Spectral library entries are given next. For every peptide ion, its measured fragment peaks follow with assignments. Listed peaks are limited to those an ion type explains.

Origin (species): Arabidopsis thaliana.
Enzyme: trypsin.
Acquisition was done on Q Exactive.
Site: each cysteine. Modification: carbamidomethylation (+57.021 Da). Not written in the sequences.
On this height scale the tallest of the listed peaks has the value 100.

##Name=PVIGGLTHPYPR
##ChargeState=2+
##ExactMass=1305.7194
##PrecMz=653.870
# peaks
499.27 <10> "y9²⁺" | 532.29 <28> "y4" | 555.80 <34> "y10²⁺" |
605.33 <7> "y11²⁺" | 644.86 <4> "precursor-H2O²⁺" | 669.35 <17> "y5" |
770.39 <18> "y6" | 883.48 <4> "y7" | 940.50 <17> "y8" |
980.48 <4> "y9-NH3" | 997.52 <91> "y9" | 1110.61 <100> "y10" |
1209.67 <10> "y11"
//
Probability: 0.99